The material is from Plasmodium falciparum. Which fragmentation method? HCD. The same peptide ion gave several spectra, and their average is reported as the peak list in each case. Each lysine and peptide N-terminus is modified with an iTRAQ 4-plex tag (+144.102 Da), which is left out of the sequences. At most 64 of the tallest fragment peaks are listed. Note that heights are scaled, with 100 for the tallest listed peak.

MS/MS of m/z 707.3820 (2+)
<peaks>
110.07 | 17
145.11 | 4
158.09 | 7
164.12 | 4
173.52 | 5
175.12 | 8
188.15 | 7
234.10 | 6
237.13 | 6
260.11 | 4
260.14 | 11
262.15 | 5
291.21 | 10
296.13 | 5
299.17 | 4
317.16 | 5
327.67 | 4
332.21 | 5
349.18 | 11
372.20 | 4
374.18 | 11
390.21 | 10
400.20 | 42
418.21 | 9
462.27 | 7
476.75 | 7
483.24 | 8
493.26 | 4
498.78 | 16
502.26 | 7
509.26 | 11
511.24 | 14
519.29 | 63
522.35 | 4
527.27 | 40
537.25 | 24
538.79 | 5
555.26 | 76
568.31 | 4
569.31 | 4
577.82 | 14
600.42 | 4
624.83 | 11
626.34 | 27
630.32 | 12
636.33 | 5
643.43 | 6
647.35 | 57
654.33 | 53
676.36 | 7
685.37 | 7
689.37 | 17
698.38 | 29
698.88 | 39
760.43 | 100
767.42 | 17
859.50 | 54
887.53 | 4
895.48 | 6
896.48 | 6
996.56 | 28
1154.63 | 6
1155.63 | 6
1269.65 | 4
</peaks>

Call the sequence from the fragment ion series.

Converting the precursor at m/z 707.3820 (2+) to neutral mass gives 1412.749 Da.

y series (read from the C-terminus; start 19.018, water plus a proton):
y1 175.12: +156.10 = R
y2 262.15: +87.03 = S
y3 349.18: +87.03 = S
y4 462.27: +113.09 = L/I
y5 519.29: +57.02 = G
y6 647.35: +128.06 = Q
y7 760.43: +113.08 = L/I
y8 859.50: +99.07 = V
y9 996.56: +137.06 = H
y11 1154.63: +158.07 = a gap that may be A + S, or G + T (this step gives no order)
From the last y ion to the intact peptide (MH+): 259.13 = D with the terminal +144.10

The b series goes from the N-terminus, and its starting value is a proton (1.007):
b1 260.14: +259.13 = D with the terminal +144.10
b2 317.16: +57.02 = G
b3 418.21: +101.05 = T
b4 555.26: +137.05 = H
b5 654.33: +99.07 = V
b6 767.42: +113.09 = L/I
b7 895.48: +128.06 = Q

The matched peptide is DGTHVLQGLSSR, calculated mass 1412.749 Da. The steps do not tell L from I, so the letters chosen there are not shown by the ladders.

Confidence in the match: 99%
Marked peaks: y_7 (760.43), b_4 (555.26), y_5 (519.29), y_6 (647.35), y_8 (859.50), b_5 (654.33), b_3-H2O (400.20), a_4 (527.27), prec-H2O++ iso1 (698.88), prec-H2O++ (698.38), y_9 (996.56), a_5 (626.34), b_4-H2O (537.25), b_6 (767.42), imm. H (110.07), y_9++ (498.78), y_11++ (577.82), y_6-NH3 (630.32), y_3 (349.18), b_1 (260.14), a_3 (390.21), b_3 (418.21), y_1 (175.12), y_5-NH3 (502.26), b_8++ (476.75), y_1-NH3 (158.09), y_4 (462.27), y_11 iso1 (1155.63), b_7 iso1 (896.48), b_7 (895.48), int. HV (237.13), y_11 (1154.63), y_2 (262.15), int. GTH (296.13), b_2 (317.16), int. LQG (299.17), whole tag (145.11)